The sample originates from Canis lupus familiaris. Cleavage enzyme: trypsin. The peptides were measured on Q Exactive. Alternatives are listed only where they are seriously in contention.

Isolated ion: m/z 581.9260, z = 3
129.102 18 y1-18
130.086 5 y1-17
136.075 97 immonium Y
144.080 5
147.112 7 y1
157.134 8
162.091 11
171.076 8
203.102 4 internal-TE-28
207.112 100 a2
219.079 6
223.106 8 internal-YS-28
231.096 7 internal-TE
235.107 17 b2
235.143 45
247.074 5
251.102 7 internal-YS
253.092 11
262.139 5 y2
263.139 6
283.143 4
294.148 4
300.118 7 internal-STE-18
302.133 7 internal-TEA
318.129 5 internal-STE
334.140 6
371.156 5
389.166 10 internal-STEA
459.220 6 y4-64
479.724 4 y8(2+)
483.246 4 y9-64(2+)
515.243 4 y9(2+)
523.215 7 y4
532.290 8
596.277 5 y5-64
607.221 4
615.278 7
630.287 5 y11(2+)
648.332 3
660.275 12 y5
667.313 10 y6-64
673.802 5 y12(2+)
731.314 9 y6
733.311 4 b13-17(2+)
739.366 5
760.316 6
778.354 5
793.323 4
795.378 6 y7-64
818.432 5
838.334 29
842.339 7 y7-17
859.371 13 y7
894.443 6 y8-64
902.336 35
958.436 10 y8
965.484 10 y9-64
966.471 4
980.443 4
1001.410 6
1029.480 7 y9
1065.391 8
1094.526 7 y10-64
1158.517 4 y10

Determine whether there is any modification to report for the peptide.
Modified: yes (oxidation on M12).

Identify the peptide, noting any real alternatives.
SFYSTEAVQAHM(ox)NDK - near certain

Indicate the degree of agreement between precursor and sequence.
The calculated m/z equals 581.9263; accordingly, the error equals -0.5 ppm.